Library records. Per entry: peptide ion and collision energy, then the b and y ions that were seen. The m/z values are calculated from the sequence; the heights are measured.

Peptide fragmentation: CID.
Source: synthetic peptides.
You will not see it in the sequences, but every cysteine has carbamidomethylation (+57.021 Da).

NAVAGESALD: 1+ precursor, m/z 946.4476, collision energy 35
542.257 12 b6
591.262 14 y6
629.289 12 b7
662.299 26 y7
700.326 44 b8
761.368 12 y8
813.410 100 b9
832.405 4 y9

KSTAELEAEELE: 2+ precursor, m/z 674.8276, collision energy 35
261.145 16 y2
388.219 3 b4
390.187 4 y3
480.238 5 b9++
517.262 14 b5
519.230 7 y4
544.759 54 b10++
590.267 15 y5
601.301 100 b11++
630.346 20 b6
719.309 11 y6
759.388 28 b7
830.425 15 b8
832.393 9 y7
959.468 27 b9
961.436 5 y8
1088.511 80 b10
1133.521 1 y10
1201.595 28 b11

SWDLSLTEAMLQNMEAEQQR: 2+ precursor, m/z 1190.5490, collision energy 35
389.146 3 b3
431.236 30 y3
502.230 3 b4
560.279 37 y4
589.262 4 b5
623.796 1 y10++
631.316 55 y5
689.316 2 y11++
702.346 10 b6
724.835 3 y12++
760.358 54 y6
789.356 2 y13++
803.393 4 b7
891.399 46 y7
896.422 12 y15++
932.436 10 b8
939.938 7 y16++
996.480 10 y17++
1003.473 24 b9
1005.442 100 y8
1053.993 2 y18++
1133.500 96 y9
1134.514 80 b10
1246.584 82 y10
1247.598 81 b11
1375.656 19 b12
1377.625 54 y11
1448.662 58 y12
1489.699 17 b13
1577.705 22 y13
1620.740 23 b14
1678.752 31 y14
1749.782 28 b15
1791.836 9 y15
1820.819 17 b16
1878.868 7 y16
1949.862 14 b17

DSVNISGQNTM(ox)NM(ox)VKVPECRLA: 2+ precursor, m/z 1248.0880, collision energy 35
519.271 15 y4
745.366 100 y6
844.435 21 y7
972.530 12 y8
1071.598 6 y9
1097.524 3 y19++
1147.058 3 y20++
1190.574 38 y21++
1203.564 6 b21++
1218.633 6 y10
1750.810 21 b16

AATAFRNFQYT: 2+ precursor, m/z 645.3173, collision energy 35
244.129 1 b3
283.129 21 y2
315.166 2 b4
411.187 6 y3
440.227 1 b8++
462.235 2 b5
504.257 11 b9++
523.756 1 y8++
558.256 5 y4
574.280 11 y9++
585.788 100 b10++
609.799 3 y10++
618.336 20 b6
672.299 3 y5
732.379 5 b7
828.400 6 y6
879.447 14 b8
975.468 8 y7
1007.506 54 b9
1046.505 4 y8
1170.569 3 b10

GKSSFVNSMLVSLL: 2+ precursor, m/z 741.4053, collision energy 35
245.186 3 y2
332.218 8 y3
360.188 2 b4
431.286 4 y4
469.724 1 b9++
507.256 3 b5
526.266 5 b10++
544.370 5 y5
575.800 6 b11++
606.325 100 b6
619.316 28 b12++
675.411 75 y6
712.895 30 y13++
720.367 19 b7
762.443 3 y7
807.400 5 b8
876.486 4 y8
938.440 7 b9
975.554 2 y9
1051.524 13 b10
1122.623 5 y10
1150.593 33 b11
1237.625 11 b12
1350.709 4 b13

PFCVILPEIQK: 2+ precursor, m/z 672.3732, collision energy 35
245.128 11 b2
275.171 2 y2
388.255 5 y3
405.159 33 b3
504.228 40 b4
517.298 2 y4
550.313 9 y9++
614.351 100 y5
617.312 45 b5
623.847 3 y10++
727.435 70 y6
730.396 63 b6
827.448 1 b7
840.519 84 y7
939.587 41 y8
956.491 6 b8
1069.575 5 b9
1099.618 47 y9
1197.634 5 b10
1246.686 3 y10

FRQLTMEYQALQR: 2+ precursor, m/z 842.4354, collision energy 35
303.178 5 y2
304.177 15 b2
389.207 1 b6++
416.262 7 y3
432.235 6 b3
453.729 3 b7++
454.235 2 y7++
487.299 15 y4
535.260 2 b8++
545.319 8 b4
599.290 8 b9++
615.357 10 y5
626.821 7 y10++
634.808 9 b10++
646.367 8 b5
690.851 2 y11++
691.350 2 b11++
755.380 3 b12++
768.901 9 y12++
777.408 12 b6
778.421 100 y6
906.450 58 b7
907.463 50 y7
1038.504 40 y8
1069.514 15 b8
1139.551 52 y9
1197.572 22 b9
1252.635 31 y10
1268.609 22 b10
1380.694 49 y11
1381.693 49 b11
1509.752 34 b12